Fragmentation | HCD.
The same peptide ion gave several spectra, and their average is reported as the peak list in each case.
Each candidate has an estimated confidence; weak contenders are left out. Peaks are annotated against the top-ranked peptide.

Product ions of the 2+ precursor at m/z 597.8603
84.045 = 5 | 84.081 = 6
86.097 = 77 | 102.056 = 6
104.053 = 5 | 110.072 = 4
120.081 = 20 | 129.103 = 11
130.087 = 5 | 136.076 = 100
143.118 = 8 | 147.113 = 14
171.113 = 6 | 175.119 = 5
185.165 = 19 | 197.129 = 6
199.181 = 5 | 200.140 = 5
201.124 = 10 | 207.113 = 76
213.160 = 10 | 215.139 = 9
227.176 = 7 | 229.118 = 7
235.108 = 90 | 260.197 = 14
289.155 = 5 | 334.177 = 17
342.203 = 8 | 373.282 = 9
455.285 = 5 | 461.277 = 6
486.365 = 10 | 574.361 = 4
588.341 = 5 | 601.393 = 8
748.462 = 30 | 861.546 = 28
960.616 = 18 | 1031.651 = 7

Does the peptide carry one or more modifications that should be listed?
Negative.

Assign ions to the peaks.
y1: 147.113
y2: 260.197
y3: 373.282
y4: 486.365
y5: 601.393
y6: 748.462
y7: 861.546
y8: 960.616
y9: 1031.651
b2: 235.108
b3: 334.177
y1-H2O: 129.103
y1-NH3: 130.087
a2: 207.113
internal-AV-CO: 143.118
internal-AV: 171.113
internal-VL-CO: 185.165
internal-LL-CO: 199.181
internal-DL-CO: 201.124
internal-VL: 213.160
internal-LL: 227.176
internal-DL: 229.118
internal-DLL: 342.203
internal-DLLL: 455.285
imm(K-NH3): 84.081
imm(L/I): 86.097
imm(F): 120.081
imm(Y): 136.076

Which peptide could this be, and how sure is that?
YAVLFDLLLK
Confidence in the match: secure, 99%
Alternatives: none close

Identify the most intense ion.
The identity of the m/z 136.076 peak is imm(Y): the immonium ion of tyrosine.